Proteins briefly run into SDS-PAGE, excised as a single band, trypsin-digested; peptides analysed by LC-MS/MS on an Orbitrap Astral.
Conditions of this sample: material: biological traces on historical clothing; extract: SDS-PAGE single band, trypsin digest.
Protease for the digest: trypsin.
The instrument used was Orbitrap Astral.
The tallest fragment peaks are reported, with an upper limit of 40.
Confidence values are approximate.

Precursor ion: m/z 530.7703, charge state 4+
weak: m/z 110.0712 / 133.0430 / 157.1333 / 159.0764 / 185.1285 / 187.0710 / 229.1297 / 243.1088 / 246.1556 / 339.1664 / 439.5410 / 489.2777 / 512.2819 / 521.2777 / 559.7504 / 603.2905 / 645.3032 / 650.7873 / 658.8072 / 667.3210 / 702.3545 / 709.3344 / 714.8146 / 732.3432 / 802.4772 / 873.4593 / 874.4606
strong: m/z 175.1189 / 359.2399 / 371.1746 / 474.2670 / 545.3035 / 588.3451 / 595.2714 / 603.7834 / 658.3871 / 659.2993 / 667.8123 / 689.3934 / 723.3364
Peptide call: QNLQHQDRDAQQIADIAR
Reliability: very high
Alternative assignments: none
Mods: none | Molecular formula: C86H142N32O31 | Monoisotopic mass: 2119.0519 Da | Precursor mass error: +0.1 ppm | Bonds covered: 9 of 17 | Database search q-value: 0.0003
Explained peaks: {"y1": 175.1189, "y2": 246.1556, "y3": 359.2399, "y4": 474.2670, "y5": 545.3035, "y6": 658.3871, "b2": 243.1088, "b10(2+)": 603.7834, "b11(2+)": 667.8123, "y2-NH3": 229.1297, "b3-NH3": 339.1664, "b6-NH3": 732.3432, "b9-NH3(2+)": 559.7504, "b10-NH3(2+)": 595.2714, "b11-H2O(2+)": 658.8072, "b11-NH3(2+)": 659.2993, "internal IA-CO": 157.1333, "internal DA-CO": 159.0764, "internal IA": 185.1285, "internal DA": 187.0710, "H immonium": 110.0712}
Likely also present: C[Carbamidomethyl]PLTVVQSR/2 at m/z 530.28, with b3 371.1746, y4 489.2777, y5 588.3451, y6 689.3934, y7 802.4772